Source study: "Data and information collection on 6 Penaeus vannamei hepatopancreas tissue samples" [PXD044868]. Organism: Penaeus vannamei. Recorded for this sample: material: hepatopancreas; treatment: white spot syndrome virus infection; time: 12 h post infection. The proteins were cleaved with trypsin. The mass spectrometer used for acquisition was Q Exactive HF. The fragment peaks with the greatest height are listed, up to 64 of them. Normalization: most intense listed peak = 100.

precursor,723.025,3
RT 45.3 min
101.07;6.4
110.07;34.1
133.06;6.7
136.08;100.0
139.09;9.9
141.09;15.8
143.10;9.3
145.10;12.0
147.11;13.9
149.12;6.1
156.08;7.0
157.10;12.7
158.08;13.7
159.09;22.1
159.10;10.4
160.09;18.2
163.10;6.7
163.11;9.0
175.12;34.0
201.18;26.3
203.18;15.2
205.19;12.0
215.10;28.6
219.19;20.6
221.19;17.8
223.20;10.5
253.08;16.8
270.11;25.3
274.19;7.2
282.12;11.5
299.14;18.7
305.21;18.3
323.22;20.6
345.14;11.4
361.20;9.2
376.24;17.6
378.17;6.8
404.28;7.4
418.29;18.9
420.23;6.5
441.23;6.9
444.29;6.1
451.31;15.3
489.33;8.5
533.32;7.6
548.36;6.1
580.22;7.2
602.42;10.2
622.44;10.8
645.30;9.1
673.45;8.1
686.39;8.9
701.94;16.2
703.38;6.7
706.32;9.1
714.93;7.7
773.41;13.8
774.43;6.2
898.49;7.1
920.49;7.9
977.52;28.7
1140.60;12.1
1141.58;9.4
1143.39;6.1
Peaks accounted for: [(101.07, "immonium Q"), (136.08, "immonium Y"), (175.12, "y1+"), (270.11, "internal PGD"), (274.19, "y2+"), (444.29, "y4+"), (645.30, "b6+"), (686.39, "y6+"), (920.49, "y8+"), (977.52, "y9+")]
Proposed sequence: LC[+57.0215]GSQVPGDLYGFSNQAVVR
P(correct): 0.90
PTMs: carbamidomethylation on C2; Chemical formula: C94H147N27O30S; Calculated monoisotopic mass: 2166.0528 Da; Bonds covered: 7 of 19; Protein: Putative cubilin-like (C7M84_017099, A0A3R7PZX7); Measured neutral mass: 2166.053 Da; Residues whose order the peaks leave open: L1-V6, P7-Y11, F13-S14, N15-Q16, A17-V18